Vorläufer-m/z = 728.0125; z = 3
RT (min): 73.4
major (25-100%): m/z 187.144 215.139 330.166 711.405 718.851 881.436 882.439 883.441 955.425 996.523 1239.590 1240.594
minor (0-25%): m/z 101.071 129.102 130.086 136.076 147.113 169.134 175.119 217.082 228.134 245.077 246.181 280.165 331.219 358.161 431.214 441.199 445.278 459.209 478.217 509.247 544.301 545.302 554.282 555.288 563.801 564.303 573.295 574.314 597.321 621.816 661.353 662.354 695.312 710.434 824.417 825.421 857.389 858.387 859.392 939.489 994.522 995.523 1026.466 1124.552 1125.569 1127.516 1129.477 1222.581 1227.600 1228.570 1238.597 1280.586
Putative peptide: KGGPFEDQPVTAPYADGNYR 90%
Precursor mass error: +1.4 ppm; Intensity explained: 11%; Bonds covered: 7 of 19
Identified fragments: imm. Q at 101.07, imm. Y at 136.08, y1+ at 175.12, y8++ at 478.22, y4+ at 509.25, y6+ at 695.31, b17-NH3++ at 857.39, b8+ at 859.39, y8+ at 955.43, y9+ at 1026.47, y10+ at 1127.52, b12+ at 1227.60
Probable second peptide in the scan: TLDELGYSEAQVK, 2+, precursor 726.86. Ions: y1+ at 147.11, b2+ at 215.14, y2+ at 246.18, b3+ at 330.17, y4+ at 445.28, b4+ at 459.21, y6+ at 661.35, y7+ at 824.42, y8+ at 881.44, y9+ at 994.52, y11+ at 1238.60

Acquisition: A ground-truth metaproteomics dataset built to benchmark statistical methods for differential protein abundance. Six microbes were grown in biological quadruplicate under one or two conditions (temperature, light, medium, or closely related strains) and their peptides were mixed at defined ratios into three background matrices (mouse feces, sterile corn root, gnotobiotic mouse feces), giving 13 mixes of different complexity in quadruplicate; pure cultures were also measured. The digest was prepared with trypsin. MS/MS on Orbitrap Exploris 480, fragmentation by HCD.